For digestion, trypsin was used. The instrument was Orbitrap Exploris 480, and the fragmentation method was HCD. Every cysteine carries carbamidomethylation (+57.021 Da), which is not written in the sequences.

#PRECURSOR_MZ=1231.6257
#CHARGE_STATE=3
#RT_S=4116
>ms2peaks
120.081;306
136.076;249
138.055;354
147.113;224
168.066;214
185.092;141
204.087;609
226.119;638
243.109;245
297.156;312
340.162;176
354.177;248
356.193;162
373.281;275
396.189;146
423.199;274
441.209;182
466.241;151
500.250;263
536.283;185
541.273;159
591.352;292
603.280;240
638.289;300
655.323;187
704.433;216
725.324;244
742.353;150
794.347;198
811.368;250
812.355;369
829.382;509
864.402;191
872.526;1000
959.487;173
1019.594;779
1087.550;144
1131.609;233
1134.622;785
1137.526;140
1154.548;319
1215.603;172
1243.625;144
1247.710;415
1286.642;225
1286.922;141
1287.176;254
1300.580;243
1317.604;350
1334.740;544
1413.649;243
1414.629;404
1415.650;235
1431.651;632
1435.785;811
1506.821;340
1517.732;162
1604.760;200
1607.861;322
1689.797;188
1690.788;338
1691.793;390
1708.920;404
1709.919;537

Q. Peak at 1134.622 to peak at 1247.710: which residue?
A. A difference of 113.088 is observed; it matches leucine or isoleucine (L/I), residue mass 113.084.

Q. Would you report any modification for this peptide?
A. Yes, the peptide is modified: dioxidation on W31.

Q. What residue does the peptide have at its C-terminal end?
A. Lysine, K.

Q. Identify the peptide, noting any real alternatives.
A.
  QNIGQNSSPDIYNPQAGSITTATSLDFPALW(+31.99)LLK	very likely

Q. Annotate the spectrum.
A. [(120.081, "immonium F"), (136.076, "immonium Y"), (147.113, "y1"), (185.092, "int SP"), (226.119, "int PQ"), (243.109, "b2"), (297.156, "int PQA"), (340.162, "int NPQ"), (354.177, "int PQAG"), (356.193, "b3"), (373.281, "y3"), (396.189, "b4-17"), (441.209, "int PQAGS"), (500.250, "int PALW(+31.99)"), (541.273, "b5"), (591.352, "y4"), (603.280, "int PDIYN"), (638.289, "b6-17"), (655.323, "b6"), (704.433, "y5"), (725.324, "b7-17"), (742.353, "b7"), (811.368, "b8-18"), (812.355, "b8-17"), (829.382, "b8"), (872.526, "y7"), (1019.594, "y8"), (1131.609, "y21(2+)"), (1134.622, "y9"), (1137.526, "b11-17"), (1154.548, "b11"), (1247.710, "y10"), (1300.580, "b12-17"), (1317.604, "b12"), (1334.740, "y11"), (1413.649, "b13-18"), (1414.629, "b13-17"), (1431.651, "b13"), (1435.785, "y12"), (1506.821, "y13"), (1607.861, "y14"), (1708.920, "y15"), (1709.919, "y15 iso1")]

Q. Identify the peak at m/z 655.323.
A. Ion: b6. m/z: 655.323. Corresponds to the first 6 residues (QNIGQN), charge 1+.